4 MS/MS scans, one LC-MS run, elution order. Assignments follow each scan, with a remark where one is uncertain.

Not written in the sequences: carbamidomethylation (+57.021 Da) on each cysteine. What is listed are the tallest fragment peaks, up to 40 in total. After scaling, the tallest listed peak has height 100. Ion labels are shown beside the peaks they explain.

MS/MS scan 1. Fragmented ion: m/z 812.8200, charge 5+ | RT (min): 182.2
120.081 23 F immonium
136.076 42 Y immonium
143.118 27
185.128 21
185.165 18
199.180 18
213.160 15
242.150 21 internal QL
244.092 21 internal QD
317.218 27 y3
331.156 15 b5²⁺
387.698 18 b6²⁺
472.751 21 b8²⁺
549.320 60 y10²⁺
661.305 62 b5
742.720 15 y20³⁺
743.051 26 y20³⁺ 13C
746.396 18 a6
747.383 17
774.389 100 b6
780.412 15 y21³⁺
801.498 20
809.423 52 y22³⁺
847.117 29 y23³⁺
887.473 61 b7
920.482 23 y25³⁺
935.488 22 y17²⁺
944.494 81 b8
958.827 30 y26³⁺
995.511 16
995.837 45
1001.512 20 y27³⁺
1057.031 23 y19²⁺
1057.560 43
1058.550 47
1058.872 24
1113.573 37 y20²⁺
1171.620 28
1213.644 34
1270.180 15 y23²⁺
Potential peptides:
  RNDFQLIGIQDGYLSLLQDSGEVREDLRLPEGDLGK at M+1 [0.70]
  RNDFQLIGIQ[Deamidated]DGYLSLLQDSGEVREDLRLPEGDLGK [0.20]

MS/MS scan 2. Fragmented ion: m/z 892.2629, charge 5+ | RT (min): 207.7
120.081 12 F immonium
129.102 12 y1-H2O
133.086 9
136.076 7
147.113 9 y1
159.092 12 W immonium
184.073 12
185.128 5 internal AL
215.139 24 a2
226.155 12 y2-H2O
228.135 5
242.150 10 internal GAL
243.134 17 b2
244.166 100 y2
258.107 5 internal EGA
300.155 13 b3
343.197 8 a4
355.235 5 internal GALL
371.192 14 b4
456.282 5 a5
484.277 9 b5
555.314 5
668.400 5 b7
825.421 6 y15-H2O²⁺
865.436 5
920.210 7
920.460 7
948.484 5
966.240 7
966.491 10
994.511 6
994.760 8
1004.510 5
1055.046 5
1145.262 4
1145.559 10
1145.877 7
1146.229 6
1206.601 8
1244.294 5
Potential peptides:
  LEGALLALGQFQHALEELMSWLTHTEELLDAQRPISGDPK [0.60]
  none of these [0.40]

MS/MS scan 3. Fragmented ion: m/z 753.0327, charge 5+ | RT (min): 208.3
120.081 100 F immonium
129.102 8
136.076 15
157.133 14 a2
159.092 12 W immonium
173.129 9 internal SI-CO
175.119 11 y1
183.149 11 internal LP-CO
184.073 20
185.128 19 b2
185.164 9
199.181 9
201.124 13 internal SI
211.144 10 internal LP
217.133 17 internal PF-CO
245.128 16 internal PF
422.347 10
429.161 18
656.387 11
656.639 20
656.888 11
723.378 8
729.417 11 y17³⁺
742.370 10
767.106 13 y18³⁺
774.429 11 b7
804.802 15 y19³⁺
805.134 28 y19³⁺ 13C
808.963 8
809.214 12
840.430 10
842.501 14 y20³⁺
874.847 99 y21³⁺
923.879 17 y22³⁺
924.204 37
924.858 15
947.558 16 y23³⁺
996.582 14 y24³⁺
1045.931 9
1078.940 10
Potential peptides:
  LAMTLPFFAFPLIIWSIRTVIIFFFSKRTER [0.90]
Mass error: +4.7 ppm

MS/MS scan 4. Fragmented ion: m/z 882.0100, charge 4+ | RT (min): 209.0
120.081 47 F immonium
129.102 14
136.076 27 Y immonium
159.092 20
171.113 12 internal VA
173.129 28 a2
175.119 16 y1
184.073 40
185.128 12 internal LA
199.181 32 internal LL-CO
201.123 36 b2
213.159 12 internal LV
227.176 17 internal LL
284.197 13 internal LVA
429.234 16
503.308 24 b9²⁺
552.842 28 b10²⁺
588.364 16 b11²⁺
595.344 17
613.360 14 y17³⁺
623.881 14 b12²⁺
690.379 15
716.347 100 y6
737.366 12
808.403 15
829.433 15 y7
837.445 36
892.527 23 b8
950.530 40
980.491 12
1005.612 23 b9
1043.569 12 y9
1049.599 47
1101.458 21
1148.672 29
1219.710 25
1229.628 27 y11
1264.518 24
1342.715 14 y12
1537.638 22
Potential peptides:
  LSRPDLPLLVAAFFFLVLAVLGETLIPHYSGR [0.90]
Mass error: +4.2 ppm

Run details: In terms of species, the sample is from Homo sapiens. Recorded for this sample: material: cells. Protein digestion was performed with trypsin. Fragmentation = HCD.